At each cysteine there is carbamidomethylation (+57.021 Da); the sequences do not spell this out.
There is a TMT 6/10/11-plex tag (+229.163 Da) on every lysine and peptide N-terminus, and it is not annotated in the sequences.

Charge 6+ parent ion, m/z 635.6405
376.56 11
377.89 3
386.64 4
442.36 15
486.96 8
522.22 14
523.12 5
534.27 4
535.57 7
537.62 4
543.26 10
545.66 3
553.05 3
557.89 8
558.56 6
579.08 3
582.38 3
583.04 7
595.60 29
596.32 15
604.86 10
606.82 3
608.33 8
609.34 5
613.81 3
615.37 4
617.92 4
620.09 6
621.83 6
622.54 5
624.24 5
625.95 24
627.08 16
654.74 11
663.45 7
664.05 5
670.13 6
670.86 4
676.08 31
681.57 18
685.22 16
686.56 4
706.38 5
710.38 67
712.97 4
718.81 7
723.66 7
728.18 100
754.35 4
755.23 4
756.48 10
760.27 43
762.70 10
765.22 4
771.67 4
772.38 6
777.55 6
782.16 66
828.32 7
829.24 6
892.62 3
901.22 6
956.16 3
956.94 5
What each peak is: 486.96 b6++; 522.22 b2; 523.12 b2 isotope; 676.08 y17+++; 685.22 b3; 756.48 y19+++; 772.38 b4
Call: EYYSEADASHCIQQILESVNHCHLNGIVHR [probable, 90%]
Calculated mass: 3807.8049 Da
Precursor error: -1.4 ppm
Intensity explained: 12%
Bond coverage: 6 of 29
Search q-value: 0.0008
Source protein: Calcium/calmodulin-dependent protein kinase type II subunit delta (Camk2d, Q6PHZ2)
Measured neutral mass: 3807.799 Da
Order taken from the database: E1-Y2, E5-A6, D7-C11, I12-Q13, Q14-R30

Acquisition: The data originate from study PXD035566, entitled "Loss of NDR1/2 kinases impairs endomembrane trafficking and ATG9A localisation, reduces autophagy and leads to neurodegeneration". Taxon: Mus musculus. Experimental condition: strain: C57BL/6J background; material: hippocampus; time: postnatal day 20; extract: total proteome (phospho-enrichment flow-through), high-pH reversed-phase fraction; tmt mix: 5 control and 5 Ndr1/2 double knockout hippocampi; fraction: high-pH fraction 4. Cleavage enzyme: trypsin. Spectra were acquired by CID fragmentation; the instrument was Orbitrap Eclipse. Fragment m/z values are accurate only to about 0.5.